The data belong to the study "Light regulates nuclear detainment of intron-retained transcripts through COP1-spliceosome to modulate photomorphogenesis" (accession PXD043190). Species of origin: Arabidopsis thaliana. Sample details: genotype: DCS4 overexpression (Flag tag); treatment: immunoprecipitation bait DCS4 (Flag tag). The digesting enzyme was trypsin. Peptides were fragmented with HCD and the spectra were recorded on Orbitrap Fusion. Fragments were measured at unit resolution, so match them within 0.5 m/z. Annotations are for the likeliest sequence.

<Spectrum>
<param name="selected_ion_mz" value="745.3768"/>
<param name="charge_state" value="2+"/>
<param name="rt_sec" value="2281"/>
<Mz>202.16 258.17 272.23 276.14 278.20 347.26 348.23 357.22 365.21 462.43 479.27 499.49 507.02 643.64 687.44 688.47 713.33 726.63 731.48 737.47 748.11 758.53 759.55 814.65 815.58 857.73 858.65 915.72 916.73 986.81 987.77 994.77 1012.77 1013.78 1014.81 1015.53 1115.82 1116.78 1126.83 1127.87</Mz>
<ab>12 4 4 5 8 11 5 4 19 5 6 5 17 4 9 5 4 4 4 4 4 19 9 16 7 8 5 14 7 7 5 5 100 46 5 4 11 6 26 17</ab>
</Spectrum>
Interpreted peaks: b3-18 258.17, b3 276.14, a4 347.26, b4-18 357.22, y5 499.49, y7 687.44, y8 758.53, y8 iso1 759.55, y9 857.73, y9 iso1 858.65, y10 986.81, y10 iso1 987.77, y11 1115.82, y11 iso1 1116.78
Likeliest peptide: TSSVEEVASTGPGIR (prob. 0.90)
Mods: none
Matched intensity: 23%
Measured neutral mass: 1488.739 Da
Cleavage: one end was not made by the enzyme
Residues the ladder does not order: T1-S3, S9-T10, G11-R15